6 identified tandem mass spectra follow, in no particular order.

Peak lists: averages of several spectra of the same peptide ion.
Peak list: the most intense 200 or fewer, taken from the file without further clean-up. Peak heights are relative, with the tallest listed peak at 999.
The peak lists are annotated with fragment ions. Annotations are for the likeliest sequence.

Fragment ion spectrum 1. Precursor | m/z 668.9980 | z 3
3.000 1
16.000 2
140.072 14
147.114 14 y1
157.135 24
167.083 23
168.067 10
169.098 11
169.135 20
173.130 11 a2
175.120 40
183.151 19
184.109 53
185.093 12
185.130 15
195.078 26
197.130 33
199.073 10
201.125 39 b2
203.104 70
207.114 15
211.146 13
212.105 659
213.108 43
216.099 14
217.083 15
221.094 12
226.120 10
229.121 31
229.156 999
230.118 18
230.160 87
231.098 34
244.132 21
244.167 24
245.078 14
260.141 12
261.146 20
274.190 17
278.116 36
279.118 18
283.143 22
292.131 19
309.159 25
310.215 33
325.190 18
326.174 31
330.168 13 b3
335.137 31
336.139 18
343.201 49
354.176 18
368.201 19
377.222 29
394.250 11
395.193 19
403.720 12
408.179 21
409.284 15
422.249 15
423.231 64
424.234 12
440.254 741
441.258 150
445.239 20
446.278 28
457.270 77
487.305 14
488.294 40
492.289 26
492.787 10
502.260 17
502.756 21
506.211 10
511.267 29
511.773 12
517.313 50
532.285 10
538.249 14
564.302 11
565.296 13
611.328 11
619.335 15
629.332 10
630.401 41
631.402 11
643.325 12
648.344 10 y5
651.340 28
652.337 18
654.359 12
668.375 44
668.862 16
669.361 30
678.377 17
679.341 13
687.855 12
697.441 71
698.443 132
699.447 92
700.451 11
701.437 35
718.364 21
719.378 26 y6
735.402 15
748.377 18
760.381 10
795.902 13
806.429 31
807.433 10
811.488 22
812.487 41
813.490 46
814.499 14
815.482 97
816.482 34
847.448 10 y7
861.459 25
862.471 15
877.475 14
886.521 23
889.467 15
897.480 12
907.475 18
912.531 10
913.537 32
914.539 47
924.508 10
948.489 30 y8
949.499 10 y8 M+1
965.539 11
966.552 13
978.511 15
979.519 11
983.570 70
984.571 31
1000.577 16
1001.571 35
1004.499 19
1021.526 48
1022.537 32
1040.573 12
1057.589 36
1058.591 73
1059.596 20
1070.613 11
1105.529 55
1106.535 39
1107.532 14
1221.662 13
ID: LSELADEEGITQAQMLEK
Probability: 0.90
Formula: C84H141N21O33S
Bond coverage: 7 of 17
Protein match: Replication regulatory protein RepA2 (repA2, P13959)
Residues: 56-73
Organism: Escherichia coli
Order not fixed by the main ion series: L1-S2, L4-I10, Q14-E17

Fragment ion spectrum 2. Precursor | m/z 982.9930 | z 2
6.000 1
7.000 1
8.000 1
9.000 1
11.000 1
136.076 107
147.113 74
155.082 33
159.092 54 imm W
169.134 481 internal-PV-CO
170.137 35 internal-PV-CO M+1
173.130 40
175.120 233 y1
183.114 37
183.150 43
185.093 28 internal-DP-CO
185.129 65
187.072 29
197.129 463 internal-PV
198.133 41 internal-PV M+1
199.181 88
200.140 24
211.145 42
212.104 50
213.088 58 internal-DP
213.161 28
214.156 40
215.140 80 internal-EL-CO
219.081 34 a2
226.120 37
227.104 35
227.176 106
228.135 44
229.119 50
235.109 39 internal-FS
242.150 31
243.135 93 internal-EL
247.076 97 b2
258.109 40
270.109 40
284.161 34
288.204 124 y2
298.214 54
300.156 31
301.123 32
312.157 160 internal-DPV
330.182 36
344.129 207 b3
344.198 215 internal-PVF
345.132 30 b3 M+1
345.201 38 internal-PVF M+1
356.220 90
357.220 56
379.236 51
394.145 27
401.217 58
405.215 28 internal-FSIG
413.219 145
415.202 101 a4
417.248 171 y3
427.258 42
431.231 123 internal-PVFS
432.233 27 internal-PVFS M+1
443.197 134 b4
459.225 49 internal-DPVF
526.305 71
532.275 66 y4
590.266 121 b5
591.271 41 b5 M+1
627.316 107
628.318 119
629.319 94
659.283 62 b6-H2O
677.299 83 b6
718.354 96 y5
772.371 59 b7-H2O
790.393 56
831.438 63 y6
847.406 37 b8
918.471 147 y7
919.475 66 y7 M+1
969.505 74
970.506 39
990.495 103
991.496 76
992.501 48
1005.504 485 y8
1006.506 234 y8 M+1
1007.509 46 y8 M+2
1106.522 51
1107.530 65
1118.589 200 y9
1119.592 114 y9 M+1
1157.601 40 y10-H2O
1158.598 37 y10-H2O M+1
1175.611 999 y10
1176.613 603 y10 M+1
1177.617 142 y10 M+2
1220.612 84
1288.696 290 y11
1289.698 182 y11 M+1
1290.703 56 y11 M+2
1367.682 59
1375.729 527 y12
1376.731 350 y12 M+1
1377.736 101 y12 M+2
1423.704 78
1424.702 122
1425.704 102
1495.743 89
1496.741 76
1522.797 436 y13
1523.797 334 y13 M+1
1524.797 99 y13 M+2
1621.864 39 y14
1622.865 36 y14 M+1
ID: MDPVFSIGISSLWDELR
Probability: 0.99
Formula: C89H137N21O27S
Bond coverage: 15 of 16
Order not fixed by the main ion series: M1-D2

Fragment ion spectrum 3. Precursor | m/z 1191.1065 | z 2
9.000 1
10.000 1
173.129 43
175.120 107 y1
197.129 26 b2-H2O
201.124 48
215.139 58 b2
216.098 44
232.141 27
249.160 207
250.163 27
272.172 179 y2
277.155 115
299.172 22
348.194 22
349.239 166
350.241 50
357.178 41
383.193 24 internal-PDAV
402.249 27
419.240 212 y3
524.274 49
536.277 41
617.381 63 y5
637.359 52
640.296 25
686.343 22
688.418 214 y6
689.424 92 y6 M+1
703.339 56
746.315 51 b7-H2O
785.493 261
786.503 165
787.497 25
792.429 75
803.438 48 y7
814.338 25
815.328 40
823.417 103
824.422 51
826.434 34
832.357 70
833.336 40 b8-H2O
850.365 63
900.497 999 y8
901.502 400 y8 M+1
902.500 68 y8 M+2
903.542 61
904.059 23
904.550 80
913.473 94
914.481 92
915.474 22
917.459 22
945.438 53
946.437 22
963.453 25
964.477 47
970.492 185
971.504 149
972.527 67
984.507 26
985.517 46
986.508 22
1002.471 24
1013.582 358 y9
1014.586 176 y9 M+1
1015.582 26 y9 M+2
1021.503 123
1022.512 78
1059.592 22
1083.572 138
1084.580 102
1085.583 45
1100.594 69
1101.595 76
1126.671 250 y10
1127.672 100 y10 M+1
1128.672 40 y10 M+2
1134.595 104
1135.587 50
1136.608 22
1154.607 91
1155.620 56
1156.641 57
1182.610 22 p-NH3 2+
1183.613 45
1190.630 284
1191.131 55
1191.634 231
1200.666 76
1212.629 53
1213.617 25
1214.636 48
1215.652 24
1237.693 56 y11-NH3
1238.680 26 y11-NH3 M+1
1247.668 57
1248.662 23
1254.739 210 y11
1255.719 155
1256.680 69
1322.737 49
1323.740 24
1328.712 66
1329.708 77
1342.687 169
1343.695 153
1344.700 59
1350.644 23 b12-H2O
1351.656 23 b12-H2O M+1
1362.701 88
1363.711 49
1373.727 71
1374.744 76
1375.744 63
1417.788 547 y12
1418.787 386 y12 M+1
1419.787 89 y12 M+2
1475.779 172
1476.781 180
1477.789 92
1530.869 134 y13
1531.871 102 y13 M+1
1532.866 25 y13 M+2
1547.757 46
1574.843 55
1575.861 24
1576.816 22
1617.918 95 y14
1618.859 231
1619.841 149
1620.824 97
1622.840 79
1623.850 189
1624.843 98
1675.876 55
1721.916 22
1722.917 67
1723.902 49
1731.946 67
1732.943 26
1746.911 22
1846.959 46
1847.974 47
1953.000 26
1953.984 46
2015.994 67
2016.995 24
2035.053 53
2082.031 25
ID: LTMSTDN(+0.98)SIYQLLPDAVVFPR
Probability: 0.99
Formula: C107H169N25O34S
Bond coverage: 14 of 20
Protein match: D-2-hydroxyglutarate dehydrogenase (ydiJ, P77748)
Residues: 39-59
Organism: Escherichia coli
Order not fixed by the main ion series: L1-T2, M3-N7

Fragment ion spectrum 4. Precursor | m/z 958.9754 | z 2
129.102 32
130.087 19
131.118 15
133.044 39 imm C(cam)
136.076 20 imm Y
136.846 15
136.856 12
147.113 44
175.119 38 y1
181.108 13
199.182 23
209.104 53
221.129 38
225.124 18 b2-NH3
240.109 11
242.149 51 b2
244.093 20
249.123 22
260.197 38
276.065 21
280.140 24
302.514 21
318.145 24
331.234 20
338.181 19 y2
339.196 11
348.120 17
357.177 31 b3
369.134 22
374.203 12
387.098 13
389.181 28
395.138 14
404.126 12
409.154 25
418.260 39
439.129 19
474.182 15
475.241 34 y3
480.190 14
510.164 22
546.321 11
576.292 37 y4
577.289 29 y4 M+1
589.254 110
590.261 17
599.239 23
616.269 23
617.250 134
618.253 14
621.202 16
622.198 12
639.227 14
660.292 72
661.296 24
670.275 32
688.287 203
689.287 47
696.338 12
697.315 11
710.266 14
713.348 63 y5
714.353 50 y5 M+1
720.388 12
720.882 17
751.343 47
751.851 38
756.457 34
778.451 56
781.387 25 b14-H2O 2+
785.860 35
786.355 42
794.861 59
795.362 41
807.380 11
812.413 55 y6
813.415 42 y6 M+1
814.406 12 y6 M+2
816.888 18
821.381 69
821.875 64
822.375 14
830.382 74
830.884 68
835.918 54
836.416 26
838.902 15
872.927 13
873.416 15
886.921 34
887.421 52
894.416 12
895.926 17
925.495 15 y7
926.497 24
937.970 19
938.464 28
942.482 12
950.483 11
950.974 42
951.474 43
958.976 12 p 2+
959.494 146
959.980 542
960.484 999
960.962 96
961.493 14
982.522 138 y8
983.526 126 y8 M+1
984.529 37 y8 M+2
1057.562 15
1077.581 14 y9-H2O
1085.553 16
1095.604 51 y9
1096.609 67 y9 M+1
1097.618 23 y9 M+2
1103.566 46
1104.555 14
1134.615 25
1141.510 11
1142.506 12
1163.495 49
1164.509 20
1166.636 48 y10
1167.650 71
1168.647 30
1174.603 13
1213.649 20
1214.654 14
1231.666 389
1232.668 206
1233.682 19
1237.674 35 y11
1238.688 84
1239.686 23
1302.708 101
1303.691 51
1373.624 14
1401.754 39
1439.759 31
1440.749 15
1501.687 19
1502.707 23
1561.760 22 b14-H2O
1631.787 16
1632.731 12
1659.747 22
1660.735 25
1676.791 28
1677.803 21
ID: LQDC(+57.02)YAALGIVHTHYR
Probability: 0.99
Formula: C85H129N25O24S
Bond coverage: 13 of 15
Protein match: GTP pyrophosphokinase (relA, P0AG20)
Residues: 286-301
Organism: Escherichia coli
Order not fixed by the main ion series: L1-Q2, C4-Y5

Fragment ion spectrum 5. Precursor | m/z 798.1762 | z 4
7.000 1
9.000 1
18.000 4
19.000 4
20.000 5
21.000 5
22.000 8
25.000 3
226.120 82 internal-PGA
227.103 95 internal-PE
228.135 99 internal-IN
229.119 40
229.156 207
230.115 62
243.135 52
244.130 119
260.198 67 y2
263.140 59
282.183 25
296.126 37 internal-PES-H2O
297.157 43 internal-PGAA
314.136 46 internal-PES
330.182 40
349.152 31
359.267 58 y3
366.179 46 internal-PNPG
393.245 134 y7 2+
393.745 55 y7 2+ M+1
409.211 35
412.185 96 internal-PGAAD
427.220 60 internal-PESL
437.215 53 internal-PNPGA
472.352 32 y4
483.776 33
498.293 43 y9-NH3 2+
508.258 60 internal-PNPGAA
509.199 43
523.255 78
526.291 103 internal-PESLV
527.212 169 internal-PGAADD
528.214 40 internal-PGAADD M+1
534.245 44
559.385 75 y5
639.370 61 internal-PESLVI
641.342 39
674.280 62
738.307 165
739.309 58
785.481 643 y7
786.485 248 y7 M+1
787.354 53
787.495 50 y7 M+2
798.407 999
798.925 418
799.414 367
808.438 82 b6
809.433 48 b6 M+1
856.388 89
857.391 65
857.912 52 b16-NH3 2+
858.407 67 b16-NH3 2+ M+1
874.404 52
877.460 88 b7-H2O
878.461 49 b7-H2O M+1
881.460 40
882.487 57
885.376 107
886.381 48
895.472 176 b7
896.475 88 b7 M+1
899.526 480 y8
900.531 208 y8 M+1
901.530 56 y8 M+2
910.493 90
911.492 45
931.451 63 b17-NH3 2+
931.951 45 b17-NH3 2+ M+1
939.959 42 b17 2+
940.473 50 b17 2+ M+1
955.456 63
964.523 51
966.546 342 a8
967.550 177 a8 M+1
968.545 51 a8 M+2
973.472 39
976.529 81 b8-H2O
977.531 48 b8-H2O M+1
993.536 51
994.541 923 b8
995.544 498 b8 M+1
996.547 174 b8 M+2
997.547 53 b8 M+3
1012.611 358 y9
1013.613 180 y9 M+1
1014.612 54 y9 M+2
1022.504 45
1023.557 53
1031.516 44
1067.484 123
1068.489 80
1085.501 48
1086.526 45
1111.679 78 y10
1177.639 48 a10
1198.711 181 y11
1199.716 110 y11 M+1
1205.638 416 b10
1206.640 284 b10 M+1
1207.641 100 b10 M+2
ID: LYDRLFSVPNPGAADDFLSVINPESLVIK
Probability: 0.99
Formula: C147H229N35O44
Bond coverage: 14 of 28
Protein match: Glutamine--tRNA ligase (glnS, P00962)
Residues: 472-500
Organism: Escherichia coli
Order not fixed by the main ion series: L1-F6, P9-N10, P11-F17, P23-E24, I28-K29

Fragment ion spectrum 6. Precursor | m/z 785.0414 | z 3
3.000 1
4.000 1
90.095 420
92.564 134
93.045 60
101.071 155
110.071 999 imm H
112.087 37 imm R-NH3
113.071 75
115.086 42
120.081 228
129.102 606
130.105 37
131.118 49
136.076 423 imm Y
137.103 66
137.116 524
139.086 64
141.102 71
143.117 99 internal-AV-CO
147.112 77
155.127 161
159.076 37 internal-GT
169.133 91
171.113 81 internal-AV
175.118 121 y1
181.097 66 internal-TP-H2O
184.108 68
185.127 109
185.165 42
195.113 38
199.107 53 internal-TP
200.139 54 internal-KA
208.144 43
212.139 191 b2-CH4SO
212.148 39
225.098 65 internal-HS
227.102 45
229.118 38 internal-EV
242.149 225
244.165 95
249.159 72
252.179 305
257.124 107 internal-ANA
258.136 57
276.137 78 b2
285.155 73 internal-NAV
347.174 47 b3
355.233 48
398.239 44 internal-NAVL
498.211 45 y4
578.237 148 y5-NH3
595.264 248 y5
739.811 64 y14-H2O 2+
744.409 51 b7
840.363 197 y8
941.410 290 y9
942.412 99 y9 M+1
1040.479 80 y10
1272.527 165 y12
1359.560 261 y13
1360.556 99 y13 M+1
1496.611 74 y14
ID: M(+15.99)KANAVLLHSCEVTSGTPGCYR
Probability: 0.99
Formula: C98H161N29O32S3
Bond coverage: 12 of 21
Protein match: Outer membrane lipoprotein RcsF (rcsF, P69411)
Residues: 99-120
Organism: Escherichia coli
Order not fixed by the main ion series: M1-K2, N4-L7, C11-E12, S15-T17, G19-Y21

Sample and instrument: The sample analysed here came from Escherichia coli. Fragmentation was carried out by HCD.